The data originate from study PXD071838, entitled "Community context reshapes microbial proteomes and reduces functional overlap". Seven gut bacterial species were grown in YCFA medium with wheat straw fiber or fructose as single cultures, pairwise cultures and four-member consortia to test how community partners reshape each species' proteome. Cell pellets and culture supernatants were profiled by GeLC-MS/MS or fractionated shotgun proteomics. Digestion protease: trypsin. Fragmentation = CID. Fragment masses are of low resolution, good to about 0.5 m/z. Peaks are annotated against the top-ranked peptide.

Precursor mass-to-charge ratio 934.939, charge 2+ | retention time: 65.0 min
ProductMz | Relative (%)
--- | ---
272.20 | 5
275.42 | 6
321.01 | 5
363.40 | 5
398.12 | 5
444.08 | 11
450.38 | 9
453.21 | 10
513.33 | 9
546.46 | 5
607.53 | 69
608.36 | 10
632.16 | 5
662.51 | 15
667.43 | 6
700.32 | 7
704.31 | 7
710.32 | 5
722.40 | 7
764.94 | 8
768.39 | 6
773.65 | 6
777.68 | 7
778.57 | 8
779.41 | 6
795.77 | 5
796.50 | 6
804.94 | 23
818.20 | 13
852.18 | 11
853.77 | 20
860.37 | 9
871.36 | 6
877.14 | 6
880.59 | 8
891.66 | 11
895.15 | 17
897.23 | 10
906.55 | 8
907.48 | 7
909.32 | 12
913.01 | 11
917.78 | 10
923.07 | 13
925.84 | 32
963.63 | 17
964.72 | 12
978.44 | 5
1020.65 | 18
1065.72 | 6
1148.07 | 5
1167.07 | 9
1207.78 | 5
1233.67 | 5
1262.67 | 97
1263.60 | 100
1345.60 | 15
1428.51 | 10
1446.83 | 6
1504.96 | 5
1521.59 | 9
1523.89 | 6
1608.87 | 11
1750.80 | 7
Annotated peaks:
1262.67,y11
607.53,b6
925.84,precursor-H2O^2+
804.94,y15^2+
853.77,y16^2+
963.63,y8
662.51,y6
964.72,y8 isotope
1608.87,y15
608.36,b6 isotope
1521.59,y14
450.38,y4
906.55,b9
777.68,y7
704.31,b7
632.16,y11^2+
1504.96,y14-NH3
1207.78,b11
546.46,y5-NH3
363.40,y3
ID: YPSSGDPTTWDVLSTSR (0.99)
PTMs: none
Elemental formula: C81H121N21O30
Monoisotopic mass: 1867.8588 Da
Intensity explained: 45%
Protein: Oligopeptide transport system substrate-binding protein (SAMN02745229_00303, A0A1M5QH46)
Neutral mass: 1867.863 Da
Order not shown by the fragments: S4-D6, V12-L13, T15-R17